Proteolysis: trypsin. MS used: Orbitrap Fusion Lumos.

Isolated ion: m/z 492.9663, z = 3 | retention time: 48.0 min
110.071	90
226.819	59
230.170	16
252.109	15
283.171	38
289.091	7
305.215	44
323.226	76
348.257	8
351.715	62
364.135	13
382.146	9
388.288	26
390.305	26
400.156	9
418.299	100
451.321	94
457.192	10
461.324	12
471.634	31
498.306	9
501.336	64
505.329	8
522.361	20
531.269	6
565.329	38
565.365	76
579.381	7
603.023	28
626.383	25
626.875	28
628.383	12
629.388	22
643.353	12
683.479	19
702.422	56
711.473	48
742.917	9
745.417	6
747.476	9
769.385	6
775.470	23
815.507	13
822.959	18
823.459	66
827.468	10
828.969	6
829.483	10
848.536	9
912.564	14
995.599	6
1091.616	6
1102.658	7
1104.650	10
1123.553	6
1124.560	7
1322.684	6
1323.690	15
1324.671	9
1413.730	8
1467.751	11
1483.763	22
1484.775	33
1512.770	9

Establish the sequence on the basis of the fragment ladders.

Precursor m/z = 492.9663, charge = 3+, neutral mass = 1475.877 Da.

y series, C-terminal residue first, counted from water plus a proton (19.018):
y1 451.321: +432.303 = K(+304.21)
y2 565.365: +114.044 = N
y3 702.422: +137.057 = H
y4 815.507: +113.085 = L/I
y5 912.564: +97.057 = P
End of the y ladder to MH+: 564.32 = a gap, perhaps L/I + M(+15.99), or P + Y, after taking off the terminal +304.21

For the b series, read from the N-terminus and start from a proton (1.007):
b1 418.299: +417.292 = L/I with the terminal +304.21
b2 565.329: +147.030 = M(+15.99)
b4 775.470: +210.141 = a gap, perhaps L/I + P
Final b -> MH+ less water: 683.40 = a gap, not read here

The matching peptide is (tmtpro)-LM(ox)PLHNK(tmtpro); 1475.878 Da is its calculated mass. Note that the steps do not separate L from I.

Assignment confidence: very strong, 99%
Peak annotations:
y1 451.321
y2 565.365
y3 702.422
y3++ 351.715
y4 815.507
y5 912.564
b1 418.299
b2 565.329
b4 775.470
y6-CH4SO 995.599
b2-CH4SO 501.336
b4-CH4SO 711.473
b5-CH4SO 848.536
a1 390.305
a4 747.476
prec-CH4SO+++ 471.634
imm H 110.071
tag ion 305.215